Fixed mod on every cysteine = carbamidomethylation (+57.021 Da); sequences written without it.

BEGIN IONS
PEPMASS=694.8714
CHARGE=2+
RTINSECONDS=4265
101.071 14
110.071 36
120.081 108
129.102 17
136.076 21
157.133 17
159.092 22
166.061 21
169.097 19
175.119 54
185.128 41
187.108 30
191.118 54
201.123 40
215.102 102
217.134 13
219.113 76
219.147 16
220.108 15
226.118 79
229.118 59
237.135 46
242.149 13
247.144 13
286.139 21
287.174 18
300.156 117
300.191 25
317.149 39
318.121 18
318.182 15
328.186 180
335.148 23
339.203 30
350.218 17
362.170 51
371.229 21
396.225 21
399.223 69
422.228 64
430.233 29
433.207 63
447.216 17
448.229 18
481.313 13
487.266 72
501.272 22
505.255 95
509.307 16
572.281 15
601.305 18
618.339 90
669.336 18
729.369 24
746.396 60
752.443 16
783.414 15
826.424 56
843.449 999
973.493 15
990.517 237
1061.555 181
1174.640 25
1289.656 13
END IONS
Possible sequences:
1. VDIAFPQLGLCR | high
Modified residues: only the fixed ones
Chemical formula: C62H101N17O17S
Cleavages seen: 11 of 11
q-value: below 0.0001
Residues whose order the peaks leave open: none
Fragment annotation:
| m/z | ion |
|---|---|
| 843.449 | y(7) |
| 990.517 | y(8) |
| 1061.555 | y(9) |
| 328.186 | b(3) |
| 300.156 | int(DIA) |
| 120.081 | imm F |
| 215.102 | b(2) |
| 505.255 | y(4) |
| 618.339 | y(5) |
| 226.118 | int(PQ) |
| 219.113 | int(AF) |
| 399.223 | b(4) |
| 422.228 | y(7) 2+ |
| 746.396 | y(6) |
| 229.118 | int(DI) |
| 826.424 | y(7)-NH3 |
| 191.118 | int(AF-CO) |
| 175.119 | y(1) |
| 185.128 | int(IA) |
| 201.123 | int(DI-CO) |
| 339.203 | int(PQL) |
| 187.108 | a(2) |
| 300.191 | a(3) |
| 1174.640 | y(10) |
| 729.369 | y(6)-NH3 |
| 335.148 | y(2) |
| 371.229 | a(4) |
| 396.225 | int(PQLG) |
| 318.121 | y(2)-NH3 |
| 448.229 | y(3) |
| 669.336 | int(PQLGLC) |
| 157.133 | int(IA-CO) |
| 509.307 | int(PQLGL) |
| 973.493 | y(8)-NH3 |
| 101.071 | imm Q |
| 1289.656 | y(11) |
| 242.149 | int(QL) |

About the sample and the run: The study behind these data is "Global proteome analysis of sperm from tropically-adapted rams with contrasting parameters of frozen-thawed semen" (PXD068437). Material from Ovis aries was analysed. The sample: strain: hair sheep. The proteins were cleaved with trypsin. Acquisition was done on Q Exactive Plus.